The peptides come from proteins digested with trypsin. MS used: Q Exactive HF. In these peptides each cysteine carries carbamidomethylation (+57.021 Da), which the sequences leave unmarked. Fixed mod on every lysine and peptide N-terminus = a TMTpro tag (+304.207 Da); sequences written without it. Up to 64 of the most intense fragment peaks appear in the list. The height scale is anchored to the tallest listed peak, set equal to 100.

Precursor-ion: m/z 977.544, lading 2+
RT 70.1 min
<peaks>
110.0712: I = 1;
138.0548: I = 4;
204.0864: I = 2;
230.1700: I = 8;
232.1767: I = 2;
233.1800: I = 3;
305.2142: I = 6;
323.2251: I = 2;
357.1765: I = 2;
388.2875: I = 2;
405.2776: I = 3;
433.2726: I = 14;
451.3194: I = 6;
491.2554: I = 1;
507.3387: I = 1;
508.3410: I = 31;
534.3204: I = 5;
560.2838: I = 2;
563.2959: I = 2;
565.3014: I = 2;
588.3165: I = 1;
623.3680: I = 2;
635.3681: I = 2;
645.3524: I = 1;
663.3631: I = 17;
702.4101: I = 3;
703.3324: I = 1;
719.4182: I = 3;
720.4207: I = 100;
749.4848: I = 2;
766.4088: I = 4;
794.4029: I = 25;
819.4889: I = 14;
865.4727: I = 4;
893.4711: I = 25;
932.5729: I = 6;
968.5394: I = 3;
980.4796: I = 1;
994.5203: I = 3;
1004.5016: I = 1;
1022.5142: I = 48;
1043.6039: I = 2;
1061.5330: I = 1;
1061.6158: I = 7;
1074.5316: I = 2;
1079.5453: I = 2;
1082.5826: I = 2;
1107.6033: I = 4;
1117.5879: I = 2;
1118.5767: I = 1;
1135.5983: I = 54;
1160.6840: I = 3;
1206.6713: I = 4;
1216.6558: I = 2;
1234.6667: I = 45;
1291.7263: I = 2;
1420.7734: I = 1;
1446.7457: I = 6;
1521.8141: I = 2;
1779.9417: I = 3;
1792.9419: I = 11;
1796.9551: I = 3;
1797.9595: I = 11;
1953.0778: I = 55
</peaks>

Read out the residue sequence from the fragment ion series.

Precursor m/z 977.544, charge 2+, neutral mass 1953.073 Da.

Reading from the C-terminal end, the y series starts at water plus a proton (19.018):
y1 451.3194: +432.3016 = K(+304.21)
y2 508.3410: +57.0216 = G
y3 623.3680: +115.0270 = a gap consistent with D
y4 720.4207: +97.0527 = P
y5 819.4889: +99.0682 = V
y6 932.5729: +113.0840 = L/I
y7 1061.6158: +129.0429 = E
y8 1160.6840: +99.0682 = V
y9 1291.7263: +131.0423 = M
y10 1420.7734: +129.0471 = E
y11 1521.8141: +101.0407 = T
What is left from the last y ion to MH+: 432.27 = Q with the terminal +304.21

From a start of one proton (1.007), the b ions read from the N-terminal end:
b1 433.2726: +432.2653 = Q with the terminal +304.21
b2 534.3204: +101.0478 = T
b3 663.3631: +129.0427 = E
b4 794.4029: +131.0398 = M
b5 893.4711: +99.0682 = V
b6 1022.5142: +129.0431 = E
b7 1135.5983: +113.0841 = L/I
b8 1234.6667: +99.0684 = V
b10 1446.7457: +212.0790 = a gap consistent with D + P
From the last b ion to the whole peptide (MH+, less water): 489.32 = a gap consistent with G + K(+304.21)

Reading, N- to C-terminus: QTEMVELVP<gap 115.0270>GK (unresolved stretches are given as masses). Any L could be I.

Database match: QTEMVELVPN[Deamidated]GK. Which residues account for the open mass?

N[Deamidated] accounts for the 115.0270 gap (calc. 115.027).
Total: 1953.074 Da calculated, 1953.073 Da from the precursor.

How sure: 99%
Fragment annotation: intact tag 305.2142 | a1 405.2776 | b1 433.2726 | y1 451.3194 | y2 508.3410 | b2 534.3204 | y3 623.3680 | a3 635.3681 | b3-H2O 645.3524 | b3 663.3631 | y4-H2O 702.4101 | y4 720.4207 | a4 766.4088 | b4 794.4029 | y5 819.4889 | a5 865.4727 | b5 893.4711 | y6 932.5729 | precursor-H2O^2 968.5394 | a6 994.5203 | b6-H2O 1004.5016 | b6 1022.5142 | y7-H2O 1043.6039 | y7 1061.6158 | a7 1107.6033 | b7-H2O 1117.5879 | b7-NH3 1118.5767 | b7 1135.5983 | y8 1160.6840 | a8 1206.6713 | b8-H2O 1216.6558 | b8 1234.6667 | y9 1291.7263 | y10 1420.7734 | b10 1446.7457 | y11 1521.8141